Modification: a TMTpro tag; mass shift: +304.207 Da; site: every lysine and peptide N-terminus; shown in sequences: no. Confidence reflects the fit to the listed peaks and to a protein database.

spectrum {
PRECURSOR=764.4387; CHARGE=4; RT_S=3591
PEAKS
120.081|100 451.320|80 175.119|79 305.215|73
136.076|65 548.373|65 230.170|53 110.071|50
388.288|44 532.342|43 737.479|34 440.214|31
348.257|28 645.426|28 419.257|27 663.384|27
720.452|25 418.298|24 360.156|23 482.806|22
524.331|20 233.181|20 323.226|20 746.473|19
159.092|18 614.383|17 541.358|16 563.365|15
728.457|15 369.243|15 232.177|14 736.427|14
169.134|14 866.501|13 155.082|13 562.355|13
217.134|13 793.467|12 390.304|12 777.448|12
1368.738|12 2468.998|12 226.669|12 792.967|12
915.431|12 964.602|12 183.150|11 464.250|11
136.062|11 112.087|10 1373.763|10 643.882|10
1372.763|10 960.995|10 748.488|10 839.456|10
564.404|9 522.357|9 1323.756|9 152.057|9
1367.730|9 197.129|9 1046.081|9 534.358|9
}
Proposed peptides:
* NILTYNKEFPFDVQPVPLRR - near certain
Modifications: only the fixed ones
Formula: C130[13C]14H226N32[15N]4O36
Error: -1.8 ppm
Backbone bonds with an ion: 10 of 19
From protein: Axin interactor, dorsalization-associated protein (AIDA, Q96BJ3)
Neutral mass: 3053.726 Da
Fragment assignments: Imm-F at 120.081, y1 at 175.119, intact tag at 305.215, Imm-Y at 136.076, b2 at 532.342, y6 at 737.479, int(DVQP) at 440.214, b3 at 645.426, b1 at 419.257, y6-17 at 720.452, int(PFD) at 360.156, y8^2+ at 482.806, y4-17 at 524.331, b4 at 746.473, y4 at 541.358, int(PVPLR) at 563.365, y6^2+ at 369.243, b9^2+ at 866.501, b8^2+ 13C at 793.467, b8^2+ at 792.967, y8 at 964.602, Imm-R-17 at 112.087, int(YNKE) at 839.456, y11 at 1323.756, b12^2+ at 1046.081

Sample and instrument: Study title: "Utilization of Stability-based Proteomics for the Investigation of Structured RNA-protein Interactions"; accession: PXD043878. Source species: Homo sapiens. Conditions of this sample: strain: LNCaP; material: nuclear lysate. enzyme=trypsin. Run on Orbitrap Exploris 480, fragmented with HCD.